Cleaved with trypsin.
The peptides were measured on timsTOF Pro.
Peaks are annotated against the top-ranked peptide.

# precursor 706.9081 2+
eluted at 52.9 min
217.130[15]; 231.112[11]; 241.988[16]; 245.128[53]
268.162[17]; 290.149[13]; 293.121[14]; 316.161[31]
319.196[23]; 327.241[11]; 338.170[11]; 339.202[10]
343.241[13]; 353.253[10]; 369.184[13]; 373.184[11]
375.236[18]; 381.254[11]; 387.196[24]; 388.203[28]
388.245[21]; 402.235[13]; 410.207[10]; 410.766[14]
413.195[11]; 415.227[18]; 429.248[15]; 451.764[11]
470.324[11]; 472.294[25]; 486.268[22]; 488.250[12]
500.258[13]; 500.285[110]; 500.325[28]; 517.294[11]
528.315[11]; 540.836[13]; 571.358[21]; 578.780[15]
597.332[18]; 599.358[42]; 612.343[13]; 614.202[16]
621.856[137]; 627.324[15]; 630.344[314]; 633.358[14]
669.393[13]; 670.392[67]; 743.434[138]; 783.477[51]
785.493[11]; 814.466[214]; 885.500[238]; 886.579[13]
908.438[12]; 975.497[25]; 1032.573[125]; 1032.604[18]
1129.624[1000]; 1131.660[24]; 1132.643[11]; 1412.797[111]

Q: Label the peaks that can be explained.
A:
245.128,int(PF)
290.149,int(FAA)
319.196,y3
353.253,a4
381.254,b4
429.248,int(LPFA)
500.285,int(PFAAI)
500.325,a5
528.315,b5
571.358,a6
599.358,b6
612.343,y6-18
621.856,y12^2
630.344,y6
670.392,b7
743.434,y7
783.477,b8
814.466,y8
885.500,y9
1032.573,y10
1129.624,y11

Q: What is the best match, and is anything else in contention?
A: LGLPFAAIPVDTAK
Conf.: confident

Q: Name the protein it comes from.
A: Glutathione S-transferase (CCNA_03068, A0A0H3CAN7), residues 21 to 34.

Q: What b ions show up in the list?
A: b4, b5, b6, b7 and b8.

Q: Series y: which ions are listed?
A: y3, y6, y7, y8, y9, y10, y11 and y12.

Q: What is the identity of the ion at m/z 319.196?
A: m/z 319.196 corresponds to y3, i.e. the last 3 residues (TAK), charge 1+.